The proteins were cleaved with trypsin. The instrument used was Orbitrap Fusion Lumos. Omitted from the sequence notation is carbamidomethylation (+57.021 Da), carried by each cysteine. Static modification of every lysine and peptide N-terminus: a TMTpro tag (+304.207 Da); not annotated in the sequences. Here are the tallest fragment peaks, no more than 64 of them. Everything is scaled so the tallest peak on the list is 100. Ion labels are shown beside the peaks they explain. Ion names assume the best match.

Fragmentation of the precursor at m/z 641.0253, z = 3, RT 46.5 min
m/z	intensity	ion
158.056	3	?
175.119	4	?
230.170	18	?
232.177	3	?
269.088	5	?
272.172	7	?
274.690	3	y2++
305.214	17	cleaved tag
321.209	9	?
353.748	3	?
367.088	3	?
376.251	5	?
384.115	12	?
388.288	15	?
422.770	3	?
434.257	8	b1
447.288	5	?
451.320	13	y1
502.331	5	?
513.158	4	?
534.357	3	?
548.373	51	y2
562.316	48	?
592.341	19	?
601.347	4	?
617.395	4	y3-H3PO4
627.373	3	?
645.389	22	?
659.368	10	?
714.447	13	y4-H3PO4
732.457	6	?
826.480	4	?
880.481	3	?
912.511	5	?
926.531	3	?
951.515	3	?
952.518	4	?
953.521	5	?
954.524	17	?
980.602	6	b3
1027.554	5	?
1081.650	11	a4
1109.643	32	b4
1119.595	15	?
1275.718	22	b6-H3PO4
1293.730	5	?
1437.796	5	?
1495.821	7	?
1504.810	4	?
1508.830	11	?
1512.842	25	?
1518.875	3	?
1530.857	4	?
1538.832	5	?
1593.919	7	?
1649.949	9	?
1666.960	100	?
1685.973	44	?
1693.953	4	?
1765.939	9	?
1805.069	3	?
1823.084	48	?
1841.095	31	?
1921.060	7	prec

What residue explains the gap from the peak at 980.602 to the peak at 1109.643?
Spacing 129.041 -> glutamate (E), residue mass 129.043.

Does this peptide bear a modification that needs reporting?
Yes, it carries phosphorylation on S6.

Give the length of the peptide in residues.
A total of 8 residues.

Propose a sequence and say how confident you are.
1) ENKEPS(+79.97)PK, confident